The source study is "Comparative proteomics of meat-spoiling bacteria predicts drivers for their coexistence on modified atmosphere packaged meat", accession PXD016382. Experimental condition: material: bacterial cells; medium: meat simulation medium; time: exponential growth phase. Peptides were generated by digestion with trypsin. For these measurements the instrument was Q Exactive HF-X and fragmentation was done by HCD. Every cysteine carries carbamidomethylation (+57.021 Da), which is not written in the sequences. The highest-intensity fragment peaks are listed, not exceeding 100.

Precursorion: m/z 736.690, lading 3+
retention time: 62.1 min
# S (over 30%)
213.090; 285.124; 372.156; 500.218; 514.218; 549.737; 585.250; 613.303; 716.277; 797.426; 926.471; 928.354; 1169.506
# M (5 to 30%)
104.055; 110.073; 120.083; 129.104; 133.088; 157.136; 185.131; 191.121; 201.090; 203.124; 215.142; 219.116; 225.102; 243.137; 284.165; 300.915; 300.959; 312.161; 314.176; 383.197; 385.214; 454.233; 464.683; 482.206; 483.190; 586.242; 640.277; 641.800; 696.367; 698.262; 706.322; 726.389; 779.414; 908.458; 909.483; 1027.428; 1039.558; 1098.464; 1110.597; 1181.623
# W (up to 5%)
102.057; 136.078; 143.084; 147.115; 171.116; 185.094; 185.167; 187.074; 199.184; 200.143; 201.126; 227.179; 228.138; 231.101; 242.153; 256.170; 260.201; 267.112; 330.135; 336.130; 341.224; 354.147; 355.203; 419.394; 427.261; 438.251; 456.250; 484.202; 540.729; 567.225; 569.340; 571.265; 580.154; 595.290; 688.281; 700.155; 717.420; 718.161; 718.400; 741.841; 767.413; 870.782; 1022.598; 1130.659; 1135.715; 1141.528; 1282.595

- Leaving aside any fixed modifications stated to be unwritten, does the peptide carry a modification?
  No modification to report.

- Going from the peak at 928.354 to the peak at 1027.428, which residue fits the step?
  Peak-to-peak difference 99.074; matches valine (V), residue mass 99.068.

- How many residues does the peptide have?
  21 residues.

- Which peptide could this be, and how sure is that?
  HSSSDAMPDVAAIEALIQSHE
Conf.: 99%

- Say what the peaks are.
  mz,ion
285.124,y2
372.156,y3
500.218,y4
613.303,y5
726.389,y6
797.426,y7
926.471,y8
1039.558,y9
1110.597,y10
1181.623,y11
225.102,b2
716.277,b7
928.354,b9
464.683,b9^2
1027.428,b10
514.218,b10^2
1098.464,b11
549.737,b11^2
1169.506,b12
1282.595,b13
641.800,b13^2
706.322,b14^2
741.841,b15^2
267.112,y2-H2O
354.147,y3-H2O
482.206,y4-H2O
483.190,y4-NH3
595.290,y5-H2O
779.414,y7-H2O
908.458,y8-H2O
567.225,b6-H2O
698.262,b7-H2O
540.729,b11-H2O^2
688.281,a7
143.084,AA internal
157.136,AI-CO internal
171.116,VA internal
185.094,PD-CO internal
185.131,AI internal
187.074,DA internal
199.184,LI-CO internal
201.090,EA internal
213.090,PD internal
215.142,IE-CO internal
227.179,LI internal
242.153,IQ internal
243.137,IE internal
256.170,AAI internal
312.161,PDV internal
314.176,AIE internal
383.197,PDVA internal
385.214,AAIE internal
427.261,IEAL internal
454.233,PDVAA internal
102.057,E immonium
104.055,M immonium
110.073,H immonium